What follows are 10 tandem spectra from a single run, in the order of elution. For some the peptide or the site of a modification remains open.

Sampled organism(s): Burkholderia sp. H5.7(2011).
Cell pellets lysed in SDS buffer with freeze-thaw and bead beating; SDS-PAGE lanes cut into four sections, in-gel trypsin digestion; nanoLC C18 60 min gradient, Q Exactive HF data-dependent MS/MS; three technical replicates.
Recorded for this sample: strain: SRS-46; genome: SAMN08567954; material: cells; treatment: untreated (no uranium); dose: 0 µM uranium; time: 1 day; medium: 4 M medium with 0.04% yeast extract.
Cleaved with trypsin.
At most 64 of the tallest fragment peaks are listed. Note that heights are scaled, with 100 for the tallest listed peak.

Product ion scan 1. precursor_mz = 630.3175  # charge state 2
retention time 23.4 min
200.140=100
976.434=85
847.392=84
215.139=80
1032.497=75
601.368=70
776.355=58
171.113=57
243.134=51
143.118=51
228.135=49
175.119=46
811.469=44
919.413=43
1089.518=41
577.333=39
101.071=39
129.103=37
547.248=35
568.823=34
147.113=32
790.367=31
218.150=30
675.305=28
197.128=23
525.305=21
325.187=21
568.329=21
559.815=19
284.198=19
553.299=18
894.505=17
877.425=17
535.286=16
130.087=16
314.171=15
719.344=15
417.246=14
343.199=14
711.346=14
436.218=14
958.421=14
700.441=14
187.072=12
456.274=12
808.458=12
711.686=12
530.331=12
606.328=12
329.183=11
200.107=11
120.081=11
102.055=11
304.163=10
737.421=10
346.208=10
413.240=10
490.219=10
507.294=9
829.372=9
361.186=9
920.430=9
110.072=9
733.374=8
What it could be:
  AVIEATQGE[Carbamidomethyl]ER [weak, 45%]
  AVIEATQGEE[Carbamidomethyl]R [very weak, 30%]
Same sequence; the site is what is uncertain.
Measured neutral mass: 1258.620 Da
Fragment ions for the first candidate:
200.140=100 ?
976.434=85 y8
847.392=84 y7
215.139=80 ?
1032.497=75 ?
601.368=70 ?
776.355=58 y6
171.113=57 b2
243.134=51 ?
143.118=51 a2
228.135=49 ?
175.119=46 y1
811.469=44 ?
919.413=43 ?
1089.518=41 y9
577.333=39 ?
101.071=39 immonium Q
129.103=37 ?
547.248=35 y4
568.823=34 ?
147.113=32 ?
790.367=31 ?
218.150=30 ?
675.305=28 y5
197.128=23 ?
525.305=21 ?
325.187=21 ?
568.329=21 ?
559.815=19 ?
284.198=19 b3
553.299=18 ?
894.505=17 ?
877.425=17 ?
535.286=16 ?
130.087=16 ?
314.171=15 internal IEA
719.344=15 ?
417.246=14 ?
343.199=14 ?
711.346=14 ?
436.218=14 ?
958.421=14 y8-H2O
700.441=14 ?
187.072=12 ?
456.274=12 ?
808.458=12 ?
711.686=12 ?
530.331=12 ?
606.328=12 ?
329.183=11 ?
200.107=11 ?
120.081=11 ?
102.055=11 immonium E
304.163=10 y2
737.421=10 ?
346.208=10 ?
413.240=10 b4
490.219=10 ?
507.294=9 ?
829.372=9 ?
361.186=9 ?
920.430=9 ?
110.072=9 ?
733.374=8 ?

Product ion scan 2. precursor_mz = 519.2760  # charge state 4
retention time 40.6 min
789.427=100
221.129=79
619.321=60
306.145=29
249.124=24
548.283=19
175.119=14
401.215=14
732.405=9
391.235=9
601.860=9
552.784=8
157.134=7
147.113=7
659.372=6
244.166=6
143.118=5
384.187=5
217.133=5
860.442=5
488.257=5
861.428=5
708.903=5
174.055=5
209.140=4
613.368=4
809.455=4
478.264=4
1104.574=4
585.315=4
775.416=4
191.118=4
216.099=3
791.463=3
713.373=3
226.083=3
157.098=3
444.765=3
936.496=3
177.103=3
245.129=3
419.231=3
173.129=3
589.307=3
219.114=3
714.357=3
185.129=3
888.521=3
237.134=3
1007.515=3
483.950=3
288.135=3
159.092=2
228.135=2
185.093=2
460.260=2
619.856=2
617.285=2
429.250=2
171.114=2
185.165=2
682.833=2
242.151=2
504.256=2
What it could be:
  ALKNVSIN[Deamidated]EPFFQGHFPK [moderate, 75%]
  ALKNVSINEPFFQGHFPK picked at isotope +1 [very weak, 10%]
A deamidated peptide is hard to tell from a heavier isotope of the unmodified one.
Measured neutral mass: 2073.075 Da
Fragment ions for the first candidate:
789.427=100 ?
221.129=79 ?
619.321=60 ?
306.145=29 ?
249.124=24 ?
548.283=19 ?
175.119=14 ?
401.215=14 ?
732.405=9 ?
391.235=9 y3
601.860=9 ?
552.784=8 y9(2+)
157.134=7 a2
147.113=7 y1
659.372=6 ?
244.166=6 y2
143.118=5 ?
384.187=5 ?
217.133=5 ?
860.442=5 y7
488.257=5 ?
861.428=5 ?
708.903=5 ?
174.055=5 ?
209.140=4 ?
613.368=4 b6
809.455=4 ?
478.264=4 ?
1104.574=4 y9
585.315=4 y5
775.416=4 ?
191.118=4 ?
216.099=3 ?
791.463=3 ?
713.373=3 y6
226.083=3 ?
157.098=3 ?
444.765=3 ?
936.496=3 ?
177.103=3 ?
245.129=3 ?
419.231=3 ?
173.129=3 ?
589.307=3 ?
219.114=3 ?
714.357=3 ?
185.129=3 b2
888.521=3 ?
237.134=3 ?
1007.515=3 y8
483.950=3 ?
288.135=3 ?
159.092=2 ?
228.135=2 ?
185.093=2 ?
460.260=2 ?
619.856=2 ?
617.285=2 ?
429.250=2 ?
171.114=2 ?
185.165=2 ?
682.833=2 ?
242.151=2 ?
504.256=2 y8(2+)

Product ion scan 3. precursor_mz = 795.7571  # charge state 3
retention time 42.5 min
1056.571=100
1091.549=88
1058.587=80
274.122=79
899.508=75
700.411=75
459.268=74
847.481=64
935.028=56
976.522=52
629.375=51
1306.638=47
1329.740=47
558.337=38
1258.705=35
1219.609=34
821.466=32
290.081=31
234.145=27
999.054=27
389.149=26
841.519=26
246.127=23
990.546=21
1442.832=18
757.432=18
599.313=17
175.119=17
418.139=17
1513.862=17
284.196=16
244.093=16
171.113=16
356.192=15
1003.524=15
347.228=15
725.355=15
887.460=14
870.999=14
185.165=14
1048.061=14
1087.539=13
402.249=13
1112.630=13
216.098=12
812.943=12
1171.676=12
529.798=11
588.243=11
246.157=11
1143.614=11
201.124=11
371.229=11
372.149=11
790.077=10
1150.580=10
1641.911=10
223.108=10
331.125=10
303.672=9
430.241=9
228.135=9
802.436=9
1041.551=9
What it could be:
  [Carbamyl]-VMDQAGVQALASIPSREELLSK [very weak, 35%]
Measured neutral mass: 2384.249 Da
Fragment ions:
1056.571=100 y20(2+)
1091.549=88 ?
1058.587=80 y9
274.122=79 b2
899.508=75 y17(2+)
700.411=75 ?
459.268=74 ?
847.481=64 ?
935.028=56 y18(2+)
976.522=52 ?
629.375=51 ?
1306.638=47 ?
1329.740=47 y12
558.337=38 ?
1258.705=35 y11
1219.609=34 ?
821.466=32 y15(2+)
290.081=31 ?
234.145=27 y2
999.054=27 y19(2+)
389.149=26 b3
841.519=26 ?
246.127=23 a2
990.546=21 y19-NH3(2+)
1442.832=18 y13
757.432=18 y14(2+)
599.313=17 ?
175.119=17 ?
418.139=17 ?
1513.862=17 y14
284.196=16 ?
244.093=16 internal DQ
171.113=16 ?
356.192=15 internal QAGV
1003.524=15 ?
347.228=15 y3
725.355=15 ?
887.460=14 ?
870.999=14 y16(2+)
185.165=14 ?
1048.061=14 y20-NH3(2+)
1087.539=13 ?
402.249=13 ?
1112.630=13 ?
216.098=12 internal DQ-CO
812.943=12 y15-NH3(2+)
1171.676=12 y10
529.798=11 y9(2+)
588.243=11 b5
246.157=11 ?
1143.614=11 ?
201.124=11 internal SI
371.229=11 ?
372.149=11 ?
790.077=10 p-NH3(3+)
1150.580=10 ?
1641.911=10 y15
223.108=10 ?
331.125=10 ?
303.672=9 ?
430.241=9 ?
228.135=9 internal VQ
802.436=9 ?
1041.551=9 y9-NH3

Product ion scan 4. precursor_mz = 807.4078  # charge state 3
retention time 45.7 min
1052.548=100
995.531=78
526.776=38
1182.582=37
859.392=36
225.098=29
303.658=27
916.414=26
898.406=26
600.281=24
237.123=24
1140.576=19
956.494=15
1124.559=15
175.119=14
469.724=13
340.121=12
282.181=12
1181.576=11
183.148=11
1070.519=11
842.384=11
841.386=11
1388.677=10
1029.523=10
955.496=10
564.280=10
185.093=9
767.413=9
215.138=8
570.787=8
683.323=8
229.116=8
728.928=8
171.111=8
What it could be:
  SHDFLTASPLAVEPSTGEVH[Carbamidomethyl]LR [very weak, 25%]
  SHDFLTASPLAVEPSTGE[Carbamidomethyl]VHLR [very weak, 15%]
Same sequence; the site is what is uncertain.
Measured neutral mass: 2419.202 Da
Fragment ions for the first candidate:
1052.548=100 y9
995.531=78 ?
526.776=38 y9(2+)
1182.582=37 ?
859.392=36 b8
225.098=29 b2
303.658=27 ?
916.414=26 ?
898.406=26 ?
600.281=24 b5
237.123=24 ?
1140.576=19 b11
956.494=15 ?
1124.559=15 ?
175.119=14 y1
469.724=13 b9-H2O(2+)
340.121=12 b3
282.181=12 internal PLA
1181.576=11 y10
183.148=11 ?
1070.519=11 ?
842.384=11 b8-H2O isotope
841.386=11 b8-H2O
1388.677=10 ?
1029.523=10 ?
955.496=10 y8
564.280=10 ?
185.093=9 internal SP
767.413=9 y6
215.138=8 internal LT
570.787=8 b11(2+)
683.323=8 b6-H2O
229.116=8 internal VE
728.928=8 ?
171.111=8 internal AV

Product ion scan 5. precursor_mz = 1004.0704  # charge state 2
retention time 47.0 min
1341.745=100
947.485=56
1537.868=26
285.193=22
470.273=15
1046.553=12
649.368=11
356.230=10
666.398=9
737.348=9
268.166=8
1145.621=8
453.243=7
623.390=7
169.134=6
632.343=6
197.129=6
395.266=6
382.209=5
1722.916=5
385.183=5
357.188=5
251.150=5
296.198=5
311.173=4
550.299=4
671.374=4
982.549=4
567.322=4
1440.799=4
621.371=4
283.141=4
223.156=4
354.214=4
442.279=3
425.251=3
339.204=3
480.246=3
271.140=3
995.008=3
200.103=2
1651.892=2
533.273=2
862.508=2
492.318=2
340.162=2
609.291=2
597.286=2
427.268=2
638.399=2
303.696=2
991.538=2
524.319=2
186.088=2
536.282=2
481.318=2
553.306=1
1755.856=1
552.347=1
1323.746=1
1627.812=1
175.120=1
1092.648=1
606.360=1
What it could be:
  LK[Carbamyl]ANPVPVVVPIGAEEGFK [strong, 85%]
Measured neutral mass: 2006.126 Da; Order not fixed by the main ion series: L1-K2, P7-V8, P11-I12, G13-A14, E16-K19
Fragment ions:
1341.745=100 y13
947.485=56 y9
1537.868=26 y15
285.193=22 b2
470.273=15 b4
1046.553=12 y10
649.368=11 b6-NH3
356.230=10 b3
666.398=9 b6
737.348=9 y7
268.166=8 b2-NH3
1145.621=8 y11
453.243=7 b4-NH3
623.390=7 ?
169.134=6 internal PV-CO
632.343=6 ?
197.129=6 internal PV
395.266=6 internal VPVV
382.209=5 internal ANPV
1722.916=5 ?
385.183=5 ?
357.188=5 internal K[Carbamyl]AN
251.150=5 ?
296.198=5 internal VPV
311.173=4 internal NPV
550.299=4 b5-NH3
671.374=4 y13(2+)
982.549=4 ?
567.322=4 b5
1440.799=4 y14
621.371=4 ?
283.141=4 internal ANP
223.156=4 ?
354.214=4 ?
442.279=3 a4
425.251=3 ?
339.204=3 b3-NH3
480.246=3 y4
271.140=3 ?
995.008=3 ?
200.103=2 ?
1651.892=2 y16
533.273=2 ?
862.508=2 b8
492.318=2 internal PVPVV
340.162=2 ?
609.291=2 y5
597.286=2 internal PIGAEE
427.268=2 ?
638.399=2 a6
303.696=2 ?
991.538=2 ?
524.319=2 ?
186.088=2 internal AN
536.282=2 ?
481.318=2 ?
553.306=1 ?
1755.856=1 ?
552.347=1 ?
1323.746=1 y13-H2O
1627.812=1 ?
175.120=1 ?
1092.648=1 ?
606.360=1 ?

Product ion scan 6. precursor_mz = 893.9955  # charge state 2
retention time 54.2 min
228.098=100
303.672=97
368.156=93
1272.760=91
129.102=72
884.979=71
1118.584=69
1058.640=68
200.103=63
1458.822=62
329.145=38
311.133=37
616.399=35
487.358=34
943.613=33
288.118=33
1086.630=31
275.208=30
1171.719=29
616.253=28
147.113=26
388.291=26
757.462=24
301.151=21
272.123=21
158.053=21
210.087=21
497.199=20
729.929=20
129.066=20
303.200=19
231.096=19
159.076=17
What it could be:
  [Formyl]-AQTGETLDTLLEVIKK [strong, 85%]
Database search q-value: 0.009; Measured neutral mass: 1785.976 Da; Order not fixed by the main ion series: A1-Q2, G4-E5, T9-L11
Fragment ions:
228.098=100 b2
303.672=97 ?
368.156=93 b4-H2O
1272.760=91 y11
129.102=72 y1-H2O
884.979=71 p-H2O(2+)
1118.584=69 ?
1058.640=68 y9
200.103=63 a2
1458.822=62 y13
329.145=38 b3
311.133=37 b3-H2O
616.399=35 y5
487.358=34 y4
943.613=33 y8
288.118=33 internal TGE
1086.630=31 ?
275.208=30 y2
1171.719=29 y10
616.253=28 b6
147.113=26 y1
388.291=26 y3
757.462=24 ?
301.151=21 a3
272.123=21 ?
158.053=21 ?
210.087=21 b2-H2O
497.199=20 b5-H2O
729.929=20 y13(2+)
129.066=20 ?
303.200=19 ?
231.096=19 internal ET
159.076=17 internal TG

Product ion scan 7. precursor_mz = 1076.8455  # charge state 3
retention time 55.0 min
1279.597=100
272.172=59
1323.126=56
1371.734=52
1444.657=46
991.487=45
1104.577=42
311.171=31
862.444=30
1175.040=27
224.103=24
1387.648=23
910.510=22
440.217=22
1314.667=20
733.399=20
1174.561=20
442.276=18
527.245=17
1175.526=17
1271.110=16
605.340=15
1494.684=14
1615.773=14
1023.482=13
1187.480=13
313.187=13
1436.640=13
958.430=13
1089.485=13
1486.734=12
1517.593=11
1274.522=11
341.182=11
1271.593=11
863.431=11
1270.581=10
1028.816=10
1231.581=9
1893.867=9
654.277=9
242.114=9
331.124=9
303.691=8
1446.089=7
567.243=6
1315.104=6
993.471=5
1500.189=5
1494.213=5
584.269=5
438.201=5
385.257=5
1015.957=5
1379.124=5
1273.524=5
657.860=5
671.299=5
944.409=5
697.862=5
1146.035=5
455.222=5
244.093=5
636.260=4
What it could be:
  GSPVNESPLGLFDYDEDGPILEEQYGIPR plus a sodium ion in place of a proton (+21.982 Da), site not determined [strong, 90%]
Measured neutral mass: 3227.515 Da
Fragment ions:
1279.597=100 y22(2+)
272.172=59 y2
1323.126=56 y23(2+)
1371.734=52 y12
1444.657=46 y25(2+)
991.487=45 y8
1104.577=42 y9
311.171=31 internal PVN
862.444=30 y7
1175.040=27 ?
224.103=24 b3-H2O
1387.648=23 y24(2+)
910.510=22 ?
440.217=22 internal PVNE
1314.667=20 ?
733.399=20 y6
1174.561=20 y20(2+)
442.276=18 y4
527.245=17 internal PVNES
1175.526=17 ?
1271.110=16 y22-NH3(2+)
605.340=15 y5
1494.684=14 ?
1615.773=14 y14
1023.482=13 ?
1187.480=13 ?
313.187=13 a4
1436.640=13 ?
958.430=13 y16(2+)
1089.485=13 y18(2+)
1486.734=12 y13
1517.593=11 ?
1274.522=11 ?
341.182=11 b4
1271.593=11 ?
863.431=11 b9-H2O
1270.581=10 y22-H2O(2+)
1028.816=10 y27(3+)
1231.581=9 ?
1893.867=9 ?
654.277=9 b7-NH3
242.114=9 b3
331.124=9 internal NES
303.691=8 ?
1446.089=7 ?
567.243=6 b6-NH3
1315.104=6 ?
993.471=5 ?
1500.189=5 ?
1494.213=5 y26(2+)
584.269=5 b6
438.201=5 b5-NH3
385.257=5 y3
1015.957=5 y17(2+)
1379.124=5 y24-NH3(2+)
1273.524=5 ?
657.860=5 y11(2+)
671.299=5 b7
944.409=5 ?
697.862=5 ?
1146.035=5 y19(2+)
455.222=5 b5
244.093=5 internal NE
636.260=4 ?

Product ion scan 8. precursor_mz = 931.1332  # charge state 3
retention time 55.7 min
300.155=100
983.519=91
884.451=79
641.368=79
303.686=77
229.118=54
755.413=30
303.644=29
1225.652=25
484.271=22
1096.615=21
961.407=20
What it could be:
  DLALAYSPGVAFAC[Carbamidomethyl]EEIVENPLNAAR picked at isotope +1 [strong, 90%]
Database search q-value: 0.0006; Measured neutral mass: 2790.378 Da (M+1 peak); Order not fixed by the main ion series: D1-L2, L4-A5, Y6-E15, P21-R26
Fragment ions:
300.155=100 b3
983.519=91 y9
884.451=79 y8
641.368=79 y6
303.686=77 ?
229.118=54 b2
755.413=30 y7
303.644=29 ?
1225.652=25 y11
484.271=22 b5
1096.615=21 y10
961.407=20 ?

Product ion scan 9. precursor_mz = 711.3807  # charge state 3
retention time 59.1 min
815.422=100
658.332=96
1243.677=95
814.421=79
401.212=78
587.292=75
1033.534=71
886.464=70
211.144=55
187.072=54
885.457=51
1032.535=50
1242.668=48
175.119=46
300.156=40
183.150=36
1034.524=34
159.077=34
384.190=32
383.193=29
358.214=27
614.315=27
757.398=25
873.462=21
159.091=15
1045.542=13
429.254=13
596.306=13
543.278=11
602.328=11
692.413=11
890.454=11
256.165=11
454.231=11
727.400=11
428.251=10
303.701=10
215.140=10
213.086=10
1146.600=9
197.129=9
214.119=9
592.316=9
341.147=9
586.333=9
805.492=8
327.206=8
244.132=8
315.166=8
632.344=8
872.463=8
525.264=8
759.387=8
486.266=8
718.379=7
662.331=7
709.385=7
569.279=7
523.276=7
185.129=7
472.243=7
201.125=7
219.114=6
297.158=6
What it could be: no peptide assigned
Measured neutral mass: 2131.120 Da

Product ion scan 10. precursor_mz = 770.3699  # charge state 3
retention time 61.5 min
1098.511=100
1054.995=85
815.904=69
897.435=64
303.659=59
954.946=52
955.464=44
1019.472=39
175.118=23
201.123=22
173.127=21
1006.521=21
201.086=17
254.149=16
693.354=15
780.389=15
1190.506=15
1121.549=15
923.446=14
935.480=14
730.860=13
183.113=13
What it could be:
  ISAEDYAVAFVDALEQGSFVR plus a sodium ion in place of a proton (+21.982 Da), site not determined [strong, 90%]
Measured neutral mass: 2308.088 Da
Fragment ions:
1098.511=100 y20(2+)
1054.995=85 y19(2+)
815.904=69 y15(2+)
897.435=64 y16(2+)
303.659=59 ?
954.946=52 y17(2+)
955.464=44 ?
1019.472=39 y18(2+)
175.118=23 y1
201.123=22 b2
173.127=21 a2
1006.521=21 y9
201.086=17 internal AE
254.149=16 b3-H2O
693.354=15 y6
780.389=15 y14(2+)
1190.506=15 ?
1121.549=15 ?
923.446=14 ?
935.480=14 y8
730.860=13 y13(2+)
183.113=13 b2-H2O